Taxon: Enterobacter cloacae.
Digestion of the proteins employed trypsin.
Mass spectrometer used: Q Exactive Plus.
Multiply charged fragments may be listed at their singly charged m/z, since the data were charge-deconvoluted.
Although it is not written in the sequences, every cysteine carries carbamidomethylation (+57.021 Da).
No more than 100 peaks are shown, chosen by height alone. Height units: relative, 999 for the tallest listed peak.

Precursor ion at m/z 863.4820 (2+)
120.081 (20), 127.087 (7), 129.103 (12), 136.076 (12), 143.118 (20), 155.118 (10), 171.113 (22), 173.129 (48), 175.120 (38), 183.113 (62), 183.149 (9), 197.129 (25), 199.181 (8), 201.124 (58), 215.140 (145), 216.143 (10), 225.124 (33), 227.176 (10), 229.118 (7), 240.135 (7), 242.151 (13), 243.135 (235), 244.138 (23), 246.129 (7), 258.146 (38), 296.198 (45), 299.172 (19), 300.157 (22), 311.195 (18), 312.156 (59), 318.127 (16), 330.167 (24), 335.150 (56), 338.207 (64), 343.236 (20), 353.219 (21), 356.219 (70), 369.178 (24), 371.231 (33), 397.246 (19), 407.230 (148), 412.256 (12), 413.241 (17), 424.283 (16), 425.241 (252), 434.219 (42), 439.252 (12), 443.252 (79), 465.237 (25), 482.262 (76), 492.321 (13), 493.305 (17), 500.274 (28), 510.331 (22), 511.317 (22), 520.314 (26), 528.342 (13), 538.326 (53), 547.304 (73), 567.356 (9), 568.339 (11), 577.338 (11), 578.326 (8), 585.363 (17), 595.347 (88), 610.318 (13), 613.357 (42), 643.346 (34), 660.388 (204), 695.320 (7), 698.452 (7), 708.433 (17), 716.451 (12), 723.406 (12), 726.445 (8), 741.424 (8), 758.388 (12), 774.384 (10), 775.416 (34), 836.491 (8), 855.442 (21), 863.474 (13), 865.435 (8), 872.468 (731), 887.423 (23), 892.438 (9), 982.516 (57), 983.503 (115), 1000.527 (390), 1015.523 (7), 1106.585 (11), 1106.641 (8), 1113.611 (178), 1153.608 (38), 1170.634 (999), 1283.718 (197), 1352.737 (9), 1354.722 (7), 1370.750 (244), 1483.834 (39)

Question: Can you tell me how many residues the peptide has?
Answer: The peptide is 15 residues long.

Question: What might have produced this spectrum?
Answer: ELLSIGIQPDILVCR (almost certain, 99%)

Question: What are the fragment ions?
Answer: 143.118 internal IG-28 | 171.113 internal IG | 173.129 internal LS-28 | 175.120 y1 | 183.113 internal LS-18 | 199.181 internal LL-28 | 201.124 internal LS | 215.140 a2 | 216.143 a2 iso1 | 225.124 b2-18 | 227.176 internal LL | 229.118 internal DI | 240.135 internal SIG-18 | 242.151 internal IQ | 243.135 b2 | 244.138 b2 iso1 | 258.146 internal SIG | 299.172 internal GIQ | 318.127 y2-17 | 335.150 y2 | 338.207 b3-18 | 356.219 b3 | 371.231 internal LSIG | 412.256 internal IGIQ | 425.241 b4-18 | 434.219 y3 | 443.252 b4 | 538.326 b5-18 | 547.304 y4 | 585.363 a6 | 595.347 b6-18 | 613.357 b6 | 660.388 y5 | 708.433 b7-18 | 726.445 b7 | 758.388 y6-17 | 775.416 y6 | 836.491 b8-18 | 855.442 y7-17 | 872.468 y7 | 982.516 y8-18 | 983.503 y8-17 | 1000.527 y8 | 1113.611 y9 | 1153.608 y10-17 | 1170.634 y10 | 1283.718 y11 | 1352.737 y12-18 | 1370.750 y12 | 1483.834 y13

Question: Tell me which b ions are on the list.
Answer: b2, b3, b4, b6 and b7.

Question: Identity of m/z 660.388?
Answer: That's y5 at m/z 660.388, in other words the last 5 residues (ILVCR), charge 1+.